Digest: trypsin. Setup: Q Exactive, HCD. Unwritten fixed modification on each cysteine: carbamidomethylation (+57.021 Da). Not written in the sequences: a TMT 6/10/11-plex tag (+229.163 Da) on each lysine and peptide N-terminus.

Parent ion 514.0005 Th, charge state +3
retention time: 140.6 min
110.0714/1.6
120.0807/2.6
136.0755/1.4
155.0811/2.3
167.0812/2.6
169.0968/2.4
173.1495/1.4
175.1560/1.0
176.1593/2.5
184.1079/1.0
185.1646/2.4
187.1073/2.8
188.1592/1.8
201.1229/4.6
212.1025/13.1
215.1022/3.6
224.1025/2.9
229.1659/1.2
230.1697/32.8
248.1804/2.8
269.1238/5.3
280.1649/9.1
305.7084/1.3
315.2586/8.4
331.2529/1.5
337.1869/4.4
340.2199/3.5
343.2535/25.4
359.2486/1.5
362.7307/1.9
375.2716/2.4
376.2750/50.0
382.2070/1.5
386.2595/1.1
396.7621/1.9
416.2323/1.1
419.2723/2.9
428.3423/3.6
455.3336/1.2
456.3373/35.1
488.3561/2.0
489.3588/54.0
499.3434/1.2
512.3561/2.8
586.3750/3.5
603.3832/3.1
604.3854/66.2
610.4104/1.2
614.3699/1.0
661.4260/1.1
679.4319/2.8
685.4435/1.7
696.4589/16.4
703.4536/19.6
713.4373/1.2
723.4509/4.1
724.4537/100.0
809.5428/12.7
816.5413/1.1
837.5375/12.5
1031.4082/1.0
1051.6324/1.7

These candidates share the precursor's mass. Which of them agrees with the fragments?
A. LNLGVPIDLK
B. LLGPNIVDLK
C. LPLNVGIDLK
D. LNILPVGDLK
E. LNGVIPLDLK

B, LLGPNIVDLK.

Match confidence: 0.99
Identified fragments: 155.0811 -> internal-GP, 184.1079 -> internal-PN-CO, 187.1073 -> internal-VD-CO, 212.1025 -> internal-PN, 215.1022 -> internal-VD, 230.1697 -> whole tag, 269.1238 -> internal-GPN, 315.2586 -> a1, 343.2535 -> b1, 359.2486 -> y1-NH3, 376.2750 -> y1, 382.2070 -> internal-LGPN, 428.3423 -> a2, 456.3373 -> b2, 489.3588 -> y2, 586.3750 -> y3-H2O, 604.3854 -> y3, 610.4104 -> b4, 685.4435 -> y4-H2O, 696.4589 -> a5, 703.4536 -> y4, 724.4537 -> b5, 809.5428 -> a6, 816.5413 -> y5, 837.5375 -> b6, 1051.6324 -> b8